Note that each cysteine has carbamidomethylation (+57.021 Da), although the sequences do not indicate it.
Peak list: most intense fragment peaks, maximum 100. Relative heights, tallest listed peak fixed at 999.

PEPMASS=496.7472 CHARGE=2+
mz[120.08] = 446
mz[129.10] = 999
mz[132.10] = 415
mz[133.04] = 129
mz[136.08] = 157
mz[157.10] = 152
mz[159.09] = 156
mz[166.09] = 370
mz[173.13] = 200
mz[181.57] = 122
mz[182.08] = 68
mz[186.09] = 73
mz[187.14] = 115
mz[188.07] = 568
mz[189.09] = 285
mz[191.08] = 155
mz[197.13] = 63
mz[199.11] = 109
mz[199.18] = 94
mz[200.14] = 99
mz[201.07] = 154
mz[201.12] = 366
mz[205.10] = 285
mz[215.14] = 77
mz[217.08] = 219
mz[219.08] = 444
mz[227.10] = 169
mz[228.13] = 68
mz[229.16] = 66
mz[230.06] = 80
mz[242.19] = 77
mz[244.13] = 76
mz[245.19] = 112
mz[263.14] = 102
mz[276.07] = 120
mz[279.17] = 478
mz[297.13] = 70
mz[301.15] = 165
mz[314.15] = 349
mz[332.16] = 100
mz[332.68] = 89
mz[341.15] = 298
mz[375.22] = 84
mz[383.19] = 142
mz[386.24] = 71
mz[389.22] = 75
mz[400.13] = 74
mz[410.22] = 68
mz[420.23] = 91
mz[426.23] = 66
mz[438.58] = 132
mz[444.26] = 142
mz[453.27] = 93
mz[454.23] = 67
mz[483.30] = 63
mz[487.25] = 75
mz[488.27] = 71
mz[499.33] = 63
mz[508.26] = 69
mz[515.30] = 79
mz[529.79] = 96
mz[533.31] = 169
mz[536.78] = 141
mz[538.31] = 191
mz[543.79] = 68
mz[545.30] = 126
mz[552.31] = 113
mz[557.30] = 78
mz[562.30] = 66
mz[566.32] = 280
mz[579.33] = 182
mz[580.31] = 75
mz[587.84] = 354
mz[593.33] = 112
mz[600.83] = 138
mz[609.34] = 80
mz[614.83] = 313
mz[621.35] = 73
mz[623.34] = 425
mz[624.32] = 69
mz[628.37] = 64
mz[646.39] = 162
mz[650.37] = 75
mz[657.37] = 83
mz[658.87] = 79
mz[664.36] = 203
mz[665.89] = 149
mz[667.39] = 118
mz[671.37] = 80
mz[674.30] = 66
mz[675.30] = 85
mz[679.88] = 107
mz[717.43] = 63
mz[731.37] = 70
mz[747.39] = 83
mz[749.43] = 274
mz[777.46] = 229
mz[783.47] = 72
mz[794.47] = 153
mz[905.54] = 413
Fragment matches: y1 at 205.10, y5 at 646.39, y6 at 717.43, b2 at 276.07, b6 at 675.30, y5-H2O at 628.37, a1 at 133.04, imm W at 159.09
Likeliest peptide: CDASIKLW
Chance of being right: 0.40

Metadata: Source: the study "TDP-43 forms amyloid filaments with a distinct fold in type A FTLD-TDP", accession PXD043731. This one is from Homo sapiens. Peptides were produced with chymotrypsin as the protease. The peptide ions were fragmented by HCD; the mass spectrometer was Orbitrap Eclipse.